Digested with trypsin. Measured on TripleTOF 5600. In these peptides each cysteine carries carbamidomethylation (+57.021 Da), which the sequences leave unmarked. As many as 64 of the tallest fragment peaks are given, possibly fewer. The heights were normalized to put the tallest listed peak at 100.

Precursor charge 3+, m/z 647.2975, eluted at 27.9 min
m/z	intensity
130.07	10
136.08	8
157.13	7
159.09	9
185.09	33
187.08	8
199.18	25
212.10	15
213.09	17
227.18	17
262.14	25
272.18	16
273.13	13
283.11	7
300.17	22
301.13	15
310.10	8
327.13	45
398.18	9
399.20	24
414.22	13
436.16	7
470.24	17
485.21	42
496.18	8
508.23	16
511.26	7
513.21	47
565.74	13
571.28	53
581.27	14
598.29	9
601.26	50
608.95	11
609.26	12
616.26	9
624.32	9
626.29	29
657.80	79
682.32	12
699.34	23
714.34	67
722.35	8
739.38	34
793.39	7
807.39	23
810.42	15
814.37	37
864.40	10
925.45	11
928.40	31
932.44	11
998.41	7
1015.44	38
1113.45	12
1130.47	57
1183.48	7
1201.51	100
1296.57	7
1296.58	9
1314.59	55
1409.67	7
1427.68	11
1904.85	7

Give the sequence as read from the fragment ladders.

Taking the precursor at m/z 647.2975 with its charge of 3+, we get a neutral mass of 1938.871 Da.

Beginning at water plus a proton (19.018), read the y ions from the C-terminus:
y2 262.14: +243.12 = a gap that may be D + K, or R + S (this step gives no order)
y3 399.20: +137.06 = H
y4 470.24: +71.04 = A
y5 571.28: +101.04 = T
y6 699.34: +128.06 = Q
y7 814.37: +115.03 = D
y8 928.40: +114.03 = N
y9 1015.44: +87.04 = S
y10 1130.47: +115.03 = D
y11 1201.51: +71.04 = A
y12 1314.59: +113.08 = L/I
y13 1427.68: +113.09 = L/I
Gap between the last y ion and the whole peptide (MH+): 512.20 = an unresolved gap

b ions, from the N-terminus, starting at a proton (1.007):
b2 213.09: +212.08 = a gap that may be D + P (this step gives no order)
b3 327.13: +114.04 = N
b4 513.21: +186.08 = W
b5 626.29: +113.08 = L/I
b6 739.38: +113.09 = L/I
b7 810.42: +71.04 = A
b8 925.45: +115.03 = D

What the steps support is [gap 212.08]NWLLADSNDQTAH[gap 243.12]; they leave the rest open. Read L as L or I.

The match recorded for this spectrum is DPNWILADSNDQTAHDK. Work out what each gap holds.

212.08 = DP (calculated 212.080)
243.12 = DK (calculated 243.122)
Its calculated mass is 1938.871 Da, and the precursor gives 1938.871.

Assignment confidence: 0.99
Marked peaks: 159.09 [imm. W], 185.09 [a2], 199.18 [int IL-28], 212.10 [int PN], 213.09 [b2], 227.18 [int IL], 262.14 [y2], 273.13 [int NW-28], 301.13 [int NW], 310.10 [b3-17], 327.13 [b3], 399.20 [y3], 414.22 [int NWI], 470.24 [y4], 485.21 [a4], 496.18 [b4-17], 508.23 [y9^2+], 513.21 [b4], 565.74 [y10^2+], 571.28 [y5], 601.26 [y11^2+], 608.95 [y16^3+], 609.26 [b5-17], 626.29 [b5], 657.80 [y12^2+], 682.32 [y6-17], 699.34 [y6], 714.34 [y13^2+], 722.35 [b6-17], 739.38 [b6], 793.39 [b7-17], 807.39 [y14^2+], 810.42 [b7], 814.37 [y7], 864.40 [y15^2+], 925.45 [b8], 928.40 [y8], 998.41 [y9-17], 1015.44 [y9], 1113.45 [y10-17], 1130.47 [y10], 1201.51 [y11], 1296.58 [y12-18], 1314.59 [y12], 1409.67 [y13-18], 1427.68 [y13]